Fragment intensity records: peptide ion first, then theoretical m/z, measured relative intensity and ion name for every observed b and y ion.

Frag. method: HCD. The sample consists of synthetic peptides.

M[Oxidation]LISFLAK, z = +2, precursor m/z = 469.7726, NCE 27
678.419/100 y6
565.334/72 y5
261.127/28 b2
374.211/24 b3
791.503/19 y7
218.150/18 y2
147.113/13 y1
331.234/12 y3
478.302/11 y4
339.713/3 y6^2
608.311/1 b5
721.395/1 b6

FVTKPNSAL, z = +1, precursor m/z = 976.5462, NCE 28
501.267/100 y5
730.409/30 y7
629.362/24 y6
348.192/23 b3
845.452/22 b8
476.287/18 b4
247.144/15 b2
774.414/9 b7
687.382/6 b6
573.340/5 b5

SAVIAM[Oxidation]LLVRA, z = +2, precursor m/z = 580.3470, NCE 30
789.465/100 y7
258.145/79 b3
902.549/62 y8
159.076/31 b2
718.428/30 y6
246.156/25 y2
345.224/21 y3
458.309/20 y4
571.393/20 y5
371.229/14 b4
1001.618/9 y9
395.236/8 y7^2
451.778/8 y8^2
359.718/5 y6^2
442.266/5 b5
589.301/5 b6
501.312/4 y9^2
702.385/4 b7

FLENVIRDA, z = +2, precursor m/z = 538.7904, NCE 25
816.421/100 y7
261.160/40 b2
474.267/36 y4
687.378/35 y6
361.183/18 y3
929.505/12 y8
573.336/11 y5
603.314/9 b5
390.202/7 b3
494.267/5 b8^2
205.082/4 y2
465.256/4 y8^2
504.245/4 b4
436.753/3 b7^2
872.499/3 b7
408.714/2 y7^2
716.398/2 b6